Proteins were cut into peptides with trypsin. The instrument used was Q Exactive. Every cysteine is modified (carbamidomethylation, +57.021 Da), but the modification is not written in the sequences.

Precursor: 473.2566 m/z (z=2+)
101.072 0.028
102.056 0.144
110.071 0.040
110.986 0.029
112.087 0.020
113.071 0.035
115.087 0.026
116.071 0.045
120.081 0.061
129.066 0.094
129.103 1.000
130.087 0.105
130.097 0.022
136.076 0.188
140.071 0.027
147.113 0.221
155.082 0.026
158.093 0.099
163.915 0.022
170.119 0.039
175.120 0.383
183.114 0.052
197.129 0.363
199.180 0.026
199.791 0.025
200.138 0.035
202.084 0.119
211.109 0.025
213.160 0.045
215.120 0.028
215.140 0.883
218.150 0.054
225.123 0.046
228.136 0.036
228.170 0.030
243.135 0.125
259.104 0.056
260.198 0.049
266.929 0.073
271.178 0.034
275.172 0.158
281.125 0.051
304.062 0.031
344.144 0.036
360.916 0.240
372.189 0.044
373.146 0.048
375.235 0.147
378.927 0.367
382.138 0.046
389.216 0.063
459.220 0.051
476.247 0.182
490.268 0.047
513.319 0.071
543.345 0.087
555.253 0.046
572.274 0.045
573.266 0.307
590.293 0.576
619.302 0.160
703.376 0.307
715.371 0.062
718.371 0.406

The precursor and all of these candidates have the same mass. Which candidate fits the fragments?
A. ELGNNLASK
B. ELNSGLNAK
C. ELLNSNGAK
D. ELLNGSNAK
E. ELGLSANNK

Answer: C (ELLNSNGAK).

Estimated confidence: secure
Interpreted peaks:
102.056,a1
129.103,y1-H2O
130.087,y1-NH3
147.113,y1
200.138,y2-H2O
215.140,a2
218.150,y2
225.123,b2-H2O
243.135,b2
259.104,internal-SNG
275.172,y3
372.189,y4-NH3
373.146,internal-NSNG
389.216,y4
459.220,y5-NH3
476.247,y5
572.274,y6-H2O
573.266,y6-NH3
590.293,y6
703.376,y7